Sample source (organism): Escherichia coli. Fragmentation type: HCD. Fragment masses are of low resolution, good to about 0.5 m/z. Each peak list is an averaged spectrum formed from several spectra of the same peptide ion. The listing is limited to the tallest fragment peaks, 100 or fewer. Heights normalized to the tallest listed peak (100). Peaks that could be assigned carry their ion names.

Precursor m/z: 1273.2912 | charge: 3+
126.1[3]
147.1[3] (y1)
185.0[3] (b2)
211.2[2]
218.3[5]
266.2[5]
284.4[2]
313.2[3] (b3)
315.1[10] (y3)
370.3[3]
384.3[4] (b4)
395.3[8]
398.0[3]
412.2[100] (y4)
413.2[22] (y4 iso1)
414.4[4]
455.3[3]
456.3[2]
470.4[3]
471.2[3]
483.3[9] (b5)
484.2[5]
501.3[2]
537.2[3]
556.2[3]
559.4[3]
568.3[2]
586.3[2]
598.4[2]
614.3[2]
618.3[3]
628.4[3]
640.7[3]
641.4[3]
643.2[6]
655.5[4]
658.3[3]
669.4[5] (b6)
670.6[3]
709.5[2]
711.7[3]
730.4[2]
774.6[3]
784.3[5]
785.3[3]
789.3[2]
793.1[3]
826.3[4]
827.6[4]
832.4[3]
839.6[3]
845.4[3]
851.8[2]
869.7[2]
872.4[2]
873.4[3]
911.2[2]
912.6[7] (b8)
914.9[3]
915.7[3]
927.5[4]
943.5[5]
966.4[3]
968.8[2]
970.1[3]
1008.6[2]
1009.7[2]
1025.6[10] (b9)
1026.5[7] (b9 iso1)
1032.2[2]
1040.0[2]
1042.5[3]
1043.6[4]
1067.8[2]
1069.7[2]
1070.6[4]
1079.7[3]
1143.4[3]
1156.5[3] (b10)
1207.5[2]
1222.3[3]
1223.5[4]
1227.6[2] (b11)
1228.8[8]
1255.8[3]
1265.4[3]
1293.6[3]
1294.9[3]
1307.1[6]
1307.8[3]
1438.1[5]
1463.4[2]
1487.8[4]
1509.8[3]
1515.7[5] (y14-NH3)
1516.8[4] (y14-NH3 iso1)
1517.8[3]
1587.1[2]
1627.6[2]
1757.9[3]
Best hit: ALQAVWDQIMAPSTAAATTSVATDDVHPEVTDIPPAQ (90%)
Mods: none; Elemental formula: C166H261N43O58S; Calculated monoisotopic mass: 3816.8516 Da; Bonds covered: 12 of 36; Protein: Protein YhjJ (yhjJ, P37648); Location: 462-498; Organism: Escherichia coli